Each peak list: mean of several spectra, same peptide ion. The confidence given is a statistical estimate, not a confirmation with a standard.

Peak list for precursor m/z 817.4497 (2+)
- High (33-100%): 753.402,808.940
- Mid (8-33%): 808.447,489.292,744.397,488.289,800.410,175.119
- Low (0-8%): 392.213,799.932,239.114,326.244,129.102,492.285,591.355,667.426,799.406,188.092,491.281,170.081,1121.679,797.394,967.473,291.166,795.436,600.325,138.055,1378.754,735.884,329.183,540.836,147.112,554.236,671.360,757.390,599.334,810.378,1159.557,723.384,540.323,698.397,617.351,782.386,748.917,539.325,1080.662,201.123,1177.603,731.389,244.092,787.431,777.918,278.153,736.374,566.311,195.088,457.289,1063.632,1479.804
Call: HTWESIGRPLPGRK
Assignment confidence: high, 90%
Share of listed intensity explained: 31%; Bond coverage: 6 of 13; Protein match: Dihydrofolate reductase (folA, P0ABQ4); Residues: 45-58; Protein's organism: Escherichia coli; Order taken from the database: W3-E4, S5-R8, P9-L10, P11-R13
Fragment assignments: 129.102 is y1-H2O; 147.112 is y1; 239.114 is b2; 457.289 is y4; 540.836 is y10++; 554.236 is b4; 667.426 is y6; 698.397 is y12++; 735.884 is b13-NH3++; 736.374 is b13-NH3++ iso1; 744.397 is b13++; 748.917 is y13++; 808.447 is prec-H2O++; 808.940 is prec-NH3++; 967.473 is b8; 1063.632 is y10-NH3; 1080.662 is y10; 1177.603 is b10; 1378.754 is y12-NH3; 1479.804 is y13-NH3

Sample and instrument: Sample source (organism): Escherichia coli. Method used for fragmentation: HCD.